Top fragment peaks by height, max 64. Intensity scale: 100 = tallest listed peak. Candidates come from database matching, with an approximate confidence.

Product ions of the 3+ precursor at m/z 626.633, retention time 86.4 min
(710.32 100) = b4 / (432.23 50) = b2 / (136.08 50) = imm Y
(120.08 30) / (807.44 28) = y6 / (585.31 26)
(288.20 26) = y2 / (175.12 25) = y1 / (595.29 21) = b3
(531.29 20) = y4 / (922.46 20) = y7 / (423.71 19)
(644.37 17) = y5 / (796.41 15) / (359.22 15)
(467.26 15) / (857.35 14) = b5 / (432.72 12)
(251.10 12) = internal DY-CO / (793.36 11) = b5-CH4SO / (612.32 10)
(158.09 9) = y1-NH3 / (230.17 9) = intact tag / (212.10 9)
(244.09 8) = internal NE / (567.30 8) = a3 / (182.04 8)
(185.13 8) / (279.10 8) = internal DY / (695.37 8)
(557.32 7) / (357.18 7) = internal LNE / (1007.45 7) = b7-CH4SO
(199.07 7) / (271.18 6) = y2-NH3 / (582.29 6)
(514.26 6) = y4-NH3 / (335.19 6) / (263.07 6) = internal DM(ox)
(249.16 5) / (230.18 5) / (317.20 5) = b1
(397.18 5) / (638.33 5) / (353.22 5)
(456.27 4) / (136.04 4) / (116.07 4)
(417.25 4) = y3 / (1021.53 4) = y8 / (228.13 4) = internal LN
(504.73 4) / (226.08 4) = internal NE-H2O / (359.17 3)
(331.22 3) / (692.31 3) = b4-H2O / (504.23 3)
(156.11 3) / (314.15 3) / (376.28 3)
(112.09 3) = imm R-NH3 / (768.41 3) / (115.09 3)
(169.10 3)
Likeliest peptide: (tmt)-SDYDM(ox)VDYLNELR
Assignment confidence: secure, 99%
Chemical formula: C78[13C]4H125N18[15N]O29S
Intensity explained: 65%
Cleavages seen: 12 of 12
From protein: Importin subunit beta-1 (KPNB1, Q14974)
Protein's organism: Homo sapiens
Neutral mass: 1876.877 Da
Residues the ladder does not order: none

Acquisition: Sample source (organism): Homo sapiens. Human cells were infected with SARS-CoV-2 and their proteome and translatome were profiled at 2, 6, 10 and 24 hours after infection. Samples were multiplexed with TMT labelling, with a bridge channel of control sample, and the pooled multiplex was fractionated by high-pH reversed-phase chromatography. Experimental condition: run type: fraction series; material: cells; fraction: 2. Enzyme used for proteolysis: trypsin. The mass spectrometer used was Q Exactive HF, with HCD as the fragmentation method.